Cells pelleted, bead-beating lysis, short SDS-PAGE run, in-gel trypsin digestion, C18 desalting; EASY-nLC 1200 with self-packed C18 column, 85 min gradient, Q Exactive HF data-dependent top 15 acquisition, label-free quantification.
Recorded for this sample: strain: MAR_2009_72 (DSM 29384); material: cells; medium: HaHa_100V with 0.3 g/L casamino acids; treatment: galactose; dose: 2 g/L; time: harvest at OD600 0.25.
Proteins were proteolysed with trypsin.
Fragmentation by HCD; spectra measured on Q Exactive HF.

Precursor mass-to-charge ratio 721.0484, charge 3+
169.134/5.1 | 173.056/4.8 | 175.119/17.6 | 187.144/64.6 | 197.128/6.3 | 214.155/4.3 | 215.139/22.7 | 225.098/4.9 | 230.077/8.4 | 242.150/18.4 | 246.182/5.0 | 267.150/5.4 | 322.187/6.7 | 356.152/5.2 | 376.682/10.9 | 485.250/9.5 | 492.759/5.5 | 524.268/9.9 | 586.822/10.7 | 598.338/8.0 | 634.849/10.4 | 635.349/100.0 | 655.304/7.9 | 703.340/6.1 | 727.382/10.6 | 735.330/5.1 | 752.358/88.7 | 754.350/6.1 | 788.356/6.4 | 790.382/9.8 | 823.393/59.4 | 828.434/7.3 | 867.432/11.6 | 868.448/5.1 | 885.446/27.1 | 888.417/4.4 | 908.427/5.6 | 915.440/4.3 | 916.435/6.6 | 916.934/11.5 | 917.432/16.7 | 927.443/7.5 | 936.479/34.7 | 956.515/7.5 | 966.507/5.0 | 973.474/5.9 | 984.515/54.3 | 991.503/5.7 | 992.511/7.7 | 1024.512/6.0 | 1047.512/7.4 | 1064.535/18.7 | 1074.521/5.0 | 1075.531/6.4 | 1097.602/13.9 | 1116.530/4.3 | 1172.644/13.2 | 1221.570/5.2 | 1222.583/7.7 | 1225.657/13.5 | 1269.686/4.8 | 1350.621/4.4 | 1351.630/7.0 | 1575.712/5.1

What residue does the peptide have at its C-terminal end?
R = arginine.

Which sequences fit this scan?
{"LAHYIETGVIQIAPMAFMR": "99%"}

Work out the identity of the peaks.
175.119 y1 | 214.155 IQ-CO internal | 242.150 IQ internal | 322.187 b3 | 376.682 y6++ | 485.250 b4 | 492.759 b9++ | 524.268 y4 | 598.338 b5 | 655.304 y5 | 727.382 b6 | 735.330 y6-NH3 | 752.358 y6 | 823.393 y7 | 867.432 b8-H2O | 885.446 b8 | 936.479 y8 | 956.515 a9 | 966.507 b9-H2O | 984.515 b9 | 1047.512 y9-NH3 | 1064.535 y9 | 1097.602 b10 | 1225.657 b11

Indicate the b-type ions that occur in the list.
b3, b4, b5, b6, b8, b9, b10 and b11.

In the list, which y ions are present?
y1, y4, y5, y6, y7, y8 and y9.

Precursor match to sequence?
theoretical_mz=721.0481; error=+0.5 ppm.